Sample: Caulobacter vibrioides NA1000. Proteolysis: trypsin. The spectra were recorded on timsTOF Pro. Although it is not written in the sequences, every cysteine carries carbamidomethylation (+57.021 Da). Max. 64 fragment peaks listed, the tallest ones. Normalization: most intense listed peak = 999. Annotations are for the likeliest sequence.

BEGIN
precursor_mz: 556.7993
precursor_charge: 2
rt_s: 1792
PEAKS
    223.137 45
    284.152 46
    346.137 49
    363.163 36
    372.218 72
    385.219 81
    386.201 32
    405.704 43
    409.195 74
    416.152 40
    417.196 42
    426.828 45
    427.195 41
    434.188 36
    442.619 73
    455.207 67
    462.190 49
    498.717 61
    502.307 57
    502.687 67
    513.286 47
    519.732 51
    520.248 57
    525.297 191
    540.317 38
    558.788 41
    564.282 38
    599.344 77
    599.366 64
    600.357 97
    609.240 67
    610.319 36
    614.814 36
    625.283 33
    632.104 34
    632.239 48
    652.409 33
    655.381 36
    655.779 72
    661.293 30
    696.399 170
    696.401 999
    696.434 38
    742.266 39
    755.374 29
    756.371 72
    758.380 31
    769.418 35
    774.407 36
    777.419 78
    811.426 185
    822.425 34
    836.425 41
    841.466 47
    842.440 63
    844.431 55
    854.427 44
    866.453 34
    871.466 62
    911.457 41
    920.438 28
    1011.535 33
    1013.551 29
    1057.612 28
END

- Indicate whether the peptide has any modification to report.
  No reportable modification.

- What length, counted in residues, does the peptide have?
  A total of 10 residues.

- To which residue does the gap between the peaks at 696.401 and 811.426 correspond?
  Observed difference: 115.025. Matching residue: aspartate (D). Residue mass: 115.027.

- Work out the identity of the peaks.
  502.307 y4, 599.344 y5, 696.401 y6, 811.426 y7, 1011.535 y9, 417.196 b4

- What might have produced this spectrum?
  TSIDPPDVIR
Probability correct: 0.99
Other contenders: nothing close

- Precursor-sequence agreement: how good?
  Theory gives m/z 556.8009; the error is then -3.0 ppm.

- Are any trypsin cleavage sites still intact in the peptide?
  No missed cleavages.

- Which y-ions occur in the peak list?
  y4, y5, y6, y7 and y9.

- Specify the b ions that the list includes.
  b4.